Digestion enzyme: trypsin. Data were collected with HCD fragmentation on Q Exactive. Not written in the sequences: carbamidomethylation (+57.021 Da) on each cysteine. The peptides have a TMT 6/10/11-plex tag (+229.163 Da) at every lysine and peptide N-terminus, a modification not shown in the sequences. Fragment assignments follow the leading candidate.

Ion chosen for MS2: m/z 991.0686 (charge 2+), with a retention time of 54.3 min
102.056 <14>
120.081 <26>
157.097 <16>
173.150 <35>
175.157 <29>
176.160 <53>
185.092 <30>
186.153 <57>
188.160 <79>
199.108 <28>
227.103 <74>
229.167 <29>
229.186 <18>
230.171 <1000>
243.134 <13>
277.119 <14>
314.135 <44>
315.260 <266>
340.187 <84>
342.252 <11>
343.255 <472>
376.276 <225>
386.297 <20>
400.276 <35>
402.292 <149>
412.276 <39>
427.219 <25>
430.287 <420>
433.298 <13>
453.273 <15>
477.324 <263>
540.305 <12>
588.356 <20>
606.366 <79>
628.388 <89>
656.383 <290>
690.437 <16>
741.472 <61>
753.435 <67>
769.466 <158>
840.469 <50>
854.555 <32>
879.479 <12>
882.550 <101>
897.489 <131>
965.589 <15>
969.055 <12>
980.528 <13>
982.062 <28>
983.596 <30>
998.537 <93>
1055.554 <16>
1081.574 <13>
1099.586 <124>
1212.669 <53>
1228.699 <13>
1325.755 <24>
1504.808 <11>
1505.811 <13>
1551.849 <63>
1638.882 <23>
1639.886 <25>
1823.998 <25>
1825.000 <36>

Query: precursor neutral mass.
Computed: 1980.123 Da. Method: (m/z − 1.00728) × 2.

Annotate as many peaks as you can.
230.171 is whole tag; 343.255 is b1; 430.287 is b2; 656.383 is b4; 315.260 is a1; 477.324 is y2; 376.276 is y1; 769.466 is b5; 402.292 is a2; 897.489 is y6; 1099.586 is y8; 882.550 is b6; 998.537 is y7; 628.388 is a4; 340.187 is PEL internal; 606.366 is y3; 227.103 is PE internal; 753.435 is y4; 1551.849 is y12; 741.472 is a5; 1212.669 is y9; 840.469 is y5; 314.135 is SPE internal; 412.276 is b2-H2O; 854.555 is a6; 983.596 is b7; 185.092 is SP internal; 199.108 is PE-CO internal; 982.062 is precursor-H2O^2+; 120.081 is immonium F; 427.219 is SPEL internal; 1639.886 is y13 isotope; 1325.755 is y10; 1638.882 is y13; 588.356 is y3-H2O; 157.097 is SP-CO internal; 453.273 is PELL internal; 965.589 is b7-H2O; 277.119 is FE internal; 102.056 is immonium E; 1228.699 is b10; 980.528 is y7-H2O; 1505.811 is b12 isotope; 1081.574 is y8-H2O; 243.134 is EL internal; 879.479 is y6-H2O; 1504.808 is b12

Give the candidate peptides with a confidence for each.
LSPELLTTGSFETK (high)

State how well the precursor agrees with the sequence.
Theoretical m/z 991.0665; mass error +2.1 ppm.